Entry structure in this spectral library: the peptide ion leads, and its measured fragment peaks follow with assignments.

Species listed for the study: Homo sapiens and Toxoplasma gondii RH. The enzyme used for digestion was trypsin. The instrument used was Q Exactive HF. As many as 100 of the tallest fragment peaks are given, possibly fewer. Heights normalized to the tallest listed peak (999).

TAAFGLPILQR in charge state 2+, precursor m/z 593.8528
110.07(37),
120.08(59) = immonium F,
130.09(13),
136.08(43),
143.12(44) = internal GL-CO,
145.10(41) = a2,
147.11(22),
159.09(16),
166.06(16),
169.13(15),
171.11(16) = internal GL,
173.09(72) = b2,
175.12(50) = y1,
183.15(30) = internal LP-CO,
185.17(11),
187.11(20),
191.12(19),
197.13(16),
201.12(14),
211.14(22) = internal LP,
217.13(10),
223.15(16),
226.12(11) = b3-H2O,
228.13(16),
229.12(11),
234.12(25),
243.13(10),
244.13(54) = b3,
246.13(24),
251.15(55),
258.14(11),
261.15(36),
272.17(20),
276.13(35) = internal AFG,
286.14(19),
298.14(17),
303.18(13) = y2,
306.16(12),
324.23(16) = internal LPI,
326.17(17),
334.15(10),
366.17(11),
380.20(19),
398.22(69),
401.19(25),
408.19(15),
410.18(22),
416.26(27) = y3,
422.16(15),
430.21(15) = b5-H2O,
434.23(19),
448.22(18) = b5,
474.27(26),
480.21(23),
488.29(22),
502.25(15),
512.24(39),
514.29(19),
516.29(59),
534.70(28),
548.70(51),
553.32(29),
575.28(23),
609.37(112) = y5-NH3,
615.37(22),
626.40(999) = y5,
633.37(64),
655.36(33),
673.29(72),
708.37(33),
716.37(56),
720.40(60),
724.43(42),
736.42(41),
739.48(95) = y6,
741.47(36),
759.39(46),
767.39(66),
782.35(36),
796.50(819) = y7,
860.44(57),
867.47(77),
895.44(40),
943.58(739) = y8,
949.43(60),
959.50(75),
980.56(141),
1014.62(631) = y9
Est. probability: 99%

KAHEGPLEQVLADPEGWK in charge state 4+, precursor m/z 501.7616
110.07(23) = immonium H,
120.08(78),
129.10(68) = y1-H2O,
130.09(37) = y1-NH3,
136.08(53),
146.06(18),
147.11(95) = y1,
157.13(17),
159.09(24) = immonium W,
174.06(40),
175.12(50),
191.12(15),
197.13(15),
201.12(26),
202.05(13),
211.14(15) = internal PL,
215.14(25) = internal LE-CO,
217.14(18),
226.12(18),
227.10(25) = internal PE,
227.14(15),
229.12(15),
240.10(21),
243.13(117) = internal LE,
247.15(14),
251.10(12),
255.13(32),
260.20(213),
261.97(20),
262.14(98),
284.13(46) = internal EGP,
287.18(26),
288.20(38),
294.18(19),
299.06(26),
301.15(16),
308.66(35) = y5++,
312.16(16),
315.17(13),
317.22(27),
327.24(14),
333.19(34) = y2,
337.20(21) = b3,
340.19(13) = internal PLE,
353.21(49),
356.22(19),
361.00(16),
367.20(26) = b7++,
367.70(32),
371.23(34),
375.23(84),
387.13(37),
390.21(129) = y3,
420.26(26),
430.30(39),
431.73(114) = b8++,
440.24(65),
442.21(71),
448.26(51),
466.91(34),
470.20(50),
474.29(80),
480.27(27),
482.94(27),
484.92(49),
486.34(47),
486.75(27) = b9-H2O++,
487.24(43) = b9-NH3++,
495.75(278) = b9++,
519.26(110) = y4,
522.78(85),
537.28(41),
545.29(149) = b10++,
546.28(50),
565.17(38),
587.32(82),
598.30(46) = y5-H2O,
605.33(68),
616.31(999) = y5,
642.30(52),
656.26(36),
662.20(43),
678.78(40),
681.23(39),
692.36(74),
709.22(51),
731.34(203) = y6,
733.40(184) = b7,
737.21(97),
783.45(126),
800.48(119),
802.37(495) = y7,
808.26(63),
825.28(147),
845.42(59) = b8-NH3,
862.44(492) = b8,
879.45(74),
882.27(137),
915.45(188) = y8,
990.51(426) = b9
Est. probability: 99%

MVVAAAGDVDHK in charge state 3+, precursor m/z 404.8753
104.05(41) = immonium M,
110.07(141) = immonium H,
115.09(37),
120.08(107),
129.07(17),
129.10(190) = y1-H2O,
130.09(45) = y1-NH3,
136.08(94),
141.07(33),
147.11(84) = y1,
155.08(30),
156.08(20),
158.10(119),
159.08(41),
159.11(19),
169.13(35),
173.13(17),
175.12(267),
185.07(24),
193.00(18),
197.13(35),
201.12(23),
203.12(261) = a2,
210.03(26),
210.65(23),
212.10(17),
213.09(22),
215.14(33),
218.15(21),
219.08(18),
226.12(72),
227.10(23),
231.12(90) = b2,
234.15(20),
235.12(38),
240.13(19),
242.15(47) = internal VAA,
253.09(50),
257.64(21),
258.15(34),
259.08(53),
266.16(71) = y2-H2O,
274.13(22),
276.17(42),
284.17(255) = y2,
288.20(35),
302.15(37),
304.16(67),
308.66(36),
319.17(75),
334.15(33),
338.18(42),
343.21(33),
351.18(149),
359.24(35),
371.18(50) = y7++,
373.20(45),
376.20(38),
380.20(42),
386.21(113),
387.19(54),
390.21(322),
393.23(71),
399.20(173) = y3,
400.23(102),
409.22(86),
419.20(97),
420.12(46),
442.21(60) = y9++,
470.24(240),
475.23(242),
476.24(96),
480.25(64),
498.26(240),
501.24(118),
506.25(63),
519.25(286),
524.21(105),
533.28(550),
540.26(123),
562.27(89),
595.30(93),
597.28(445),
607.29(271),
613.28(330),
616.31(289),
634.33(641),
652.30(177) = y6-H2O,
663.32(144),
666.28(183),
670.32(844) = y6,
698.33(419),
706.35(293),
709.36(107),
723.35(134) = y7-H2O,
741.35(500) = y7,
772.40(203),
812.39(999) = y8,
883.43(871) = y9,
953.43(231)
Est. probability: 99%

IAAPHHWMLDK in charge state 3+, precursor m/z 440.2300
110.07(49) = immonium H,
115.09(15),
120.08(105),
127.09(10),
129.10(131) = y1-H2O,
130.09(49) = y1-NH3,
136.08(73),
141.10(37),
143.12(13),
147.11(86) = y1,
157.13(51) = a2,
159.09(18) = immonium W,
166.06(22),
171.11(12),
175.12(71),
185.13(58) = b2,
195.11(15),
197.13(20),
201.12(21),
207.12(30),
215.14(12),
217.14(32),
226.12(26),
235.12(132),
240.14(13) = internal AAP,
242.19(15),
244.13(24) = y2-H2O,
244.17(46),
251.15(22),
258.10(21),
259.09(10),
260.20(32),
262.14(153) = y2,
272.17(21),
275.13(42),
282.18(16),
290.13(18),
291.18(11),
296.15(19),
303.12(13),
306.15(23),
309.19(28),
324.15(70),
329.19(26),
354.17(12),
357.71(105),
372.18(82) = internal PHH,
373.18(32),
375.23(79) = y3,
377.19(55),
415.21(53) = y6++,
416.26(46),
437.17(37),
448.20(199),
455.18(66) = internal HWM,
459.21(26),
471.26(28),
483.74(352) = y7++,
486.26(32),
488.27(34),
488.72(48),
489.20(68),
500.28(39),
506.26(164) = y4,
514.25(65),
518.22(57),
520.31(117),
529.35(123),
532.26(262) = y8++,
558.25(68),
561.29(197),
568.27(94) = internal HWML,
587.30(40),
592.24(37),
599.36(74),
603.31(97),
617.37(377),
631.31(113),
637.28(274),
644.38(285),
646.37(72),
653.06(39),
655.26(71),
683.30(127),
689.29(79),
692.34(548) = y5,
700.33(54),
714.42(346),
731.41(422),
737.40(110),
768.33(168),
785.46(94),
802.38(136),
821.35(73),
829.40(999) = y6,
909.44(76),
917.41(124),
966.46(185) = y7,
975.53(122)
Est. probability: 99%